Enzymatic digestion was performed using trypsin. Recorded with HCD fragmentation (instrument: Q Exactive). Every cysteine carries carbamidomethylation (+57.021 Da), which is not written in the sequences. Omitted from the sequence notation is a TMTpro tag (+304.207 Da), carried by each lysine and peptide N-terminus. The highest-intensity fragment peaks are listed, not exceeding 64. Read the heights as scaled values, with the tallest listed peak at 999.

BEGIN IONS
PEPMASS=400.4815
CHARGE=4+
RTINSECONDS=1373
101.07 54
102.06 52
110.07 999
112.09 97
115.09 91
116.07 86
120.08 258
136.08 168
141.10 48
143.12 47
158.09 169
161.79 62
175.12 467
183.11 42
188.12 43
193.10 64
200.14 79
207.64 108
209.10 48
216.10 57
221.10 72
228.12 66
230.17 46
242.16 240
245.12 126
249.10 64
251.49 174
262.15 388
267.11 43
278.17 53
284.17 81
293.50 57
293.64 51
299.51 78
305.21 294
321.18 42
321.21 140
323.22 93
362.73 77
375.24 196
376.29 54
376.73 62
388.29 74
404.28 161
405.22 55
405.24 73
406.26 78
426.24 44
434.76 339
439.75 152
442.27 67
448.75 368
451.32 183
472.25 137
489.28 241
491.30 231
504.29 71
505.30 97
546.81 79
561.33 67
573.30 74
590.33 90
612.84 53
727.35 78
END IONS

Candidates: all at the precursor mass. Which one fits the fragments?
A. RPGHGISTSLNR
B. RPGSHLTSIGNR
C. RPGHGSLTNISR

C, i.e. RPGHGSLTNISR. Totals of matched b and y ions: 7 for A, 1 for B and 13 for C.

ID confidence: near certain
Fragment annotation: 175.12 (y1 +R), 262.15 (y2 +S), 375.24 (y3 +I), 188.12 (y3++), 489.28 (y4 +N), 590.33 (y5 +T), 376.73 (b4++), 251.49 (b4+++), 405.24 (b5++ +G), 448.75 (b6++ +S), 299.51 (b6+++), 505.30 (b7++ +L), 612.84 (b9++ +TN), 158.09 (y1-NH3), 245.12 (y2-NH3), 472.25 (y4-NH3), 573.30 (y5-NH3), 439.75 (b6-H2O++), 546.81 (b8-H2O++), 216.10 (int TN), 110.07 (imm. H), 112.09 (imm. R-NH3), 305.21 (whole tag)